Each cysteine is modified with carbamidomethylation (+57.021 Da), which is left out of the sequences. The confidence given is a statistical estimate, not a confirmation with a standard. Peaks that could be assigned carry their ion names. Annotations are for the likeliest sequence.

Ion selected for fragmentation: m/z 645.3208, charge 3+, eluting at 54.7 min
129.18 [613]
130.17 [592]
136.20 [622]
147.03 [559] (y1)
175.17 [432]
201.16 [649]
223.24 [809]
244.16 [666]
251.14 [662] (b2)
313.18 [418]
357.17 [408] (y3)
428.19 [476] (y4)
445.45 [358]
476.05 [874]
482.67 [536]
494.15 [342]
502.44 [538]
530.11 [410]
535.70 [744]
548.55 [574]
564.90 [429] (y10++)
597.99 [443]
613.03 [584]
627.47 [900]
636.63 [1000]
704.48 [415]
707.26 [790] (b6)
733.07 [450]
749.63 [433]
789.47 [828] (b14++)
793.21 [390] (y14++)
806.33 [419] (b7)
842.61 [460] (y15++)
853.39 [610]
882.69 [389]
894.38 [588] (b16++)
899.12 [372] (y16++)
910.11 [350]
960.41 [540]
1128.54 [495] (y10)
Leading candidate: HLVENNVAM[Oxidation]VH[Oxidation]DDAPLK, probability 70%
Measured neutral mass: 1932.941 Da

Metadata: Sample source (organism): Danio rerio. Proteolysis was carried out with trypsin. How were the spectra acquired? On LTQ Orbitrap, using HCD. Fragments were measured at unit resolution, so match them within 0.5 m/z.